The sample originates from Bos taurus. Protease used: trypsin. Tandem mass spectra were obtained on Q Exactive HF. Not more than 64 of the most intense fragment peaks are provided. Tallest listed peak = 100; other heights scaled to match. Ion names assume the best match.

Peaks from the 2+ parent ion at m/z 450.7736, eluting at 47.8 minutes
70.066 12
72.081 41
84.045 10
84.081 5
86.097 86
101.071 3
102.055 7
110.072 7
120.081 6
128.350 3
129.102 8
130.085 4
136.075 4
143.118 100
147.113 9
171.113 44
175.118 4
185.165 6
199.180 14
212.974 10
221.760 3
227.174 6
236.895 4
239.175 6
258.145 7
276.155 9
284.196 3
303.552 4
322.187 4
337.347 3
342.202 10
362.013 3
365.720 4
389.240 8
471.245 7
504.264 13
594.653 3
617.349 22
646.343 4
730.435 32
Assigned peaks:
Imm-V: 72.081
Imm-E-H2O: 84.045
Imm-K-NH3: 84.081
Imm-L/I: 86.097
Imm-E: 102.055
y(1)-H2O: 129.102
y(1)-NH3: 130.085
a(2): 143.118
y(1): 147.113
b(2): 171.113
internal IL-CO: 199.180
internal IL: 227.174
y(2)-H2O: 258.145
y(2): 276.155
b(3): 284.196
internal ILD: 342.202
y(6)++: 365.720
y(3): 389.240
internal LDLE: 471.245
y(4): 504.264
y(5): 617.349
y(6): 730.435
Ranking:
* AVILDLEK [confident]
Formula: C41H73N9O13
Theoretical neutral mass: 899.5328 Da
Mass error: -0.2 ppm
Intensity explained: 84%
Organism: Bos taurus
Order not fixed by the main ion series: A1-V2